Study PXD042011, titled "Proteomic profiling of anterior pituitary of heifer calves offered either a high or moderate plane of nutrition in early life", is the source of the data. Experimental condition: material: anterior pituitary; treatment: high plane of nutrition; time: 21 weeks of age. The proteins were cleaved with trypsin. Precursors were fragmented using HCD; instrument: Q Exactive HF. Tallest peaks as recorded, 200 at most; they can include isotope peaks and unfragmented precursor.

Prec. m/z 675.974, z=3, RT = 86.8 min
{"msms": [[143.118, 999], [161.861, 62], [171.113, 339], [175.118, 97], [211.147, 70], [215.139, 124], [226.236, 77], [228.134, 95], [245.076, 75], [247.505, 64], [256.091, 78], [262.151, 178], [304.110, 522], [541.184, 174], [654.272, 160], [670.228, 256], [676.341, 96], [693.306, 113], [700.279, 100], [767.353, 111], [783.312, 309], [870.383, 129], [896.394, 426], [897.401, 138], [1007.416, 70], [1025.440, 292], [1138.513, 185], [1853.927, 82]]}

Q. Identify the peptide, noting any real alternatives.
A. GLGTDEDSLIEIIC(+305.07)SR (highly likely, 90%)

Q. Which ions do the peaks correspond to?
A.
y1+	175.118
y2+	262.151
y3+	670.228
y4+	783.312
y5+	896.394
y6+	1025.440
y7+	1138.513
b2+	171.113
b3+	228.134
b9-H2O+	870.383
a2+	143.118
int DE	245.076
y5+ isotope	897.401

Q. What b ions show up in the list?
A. b2 and b3.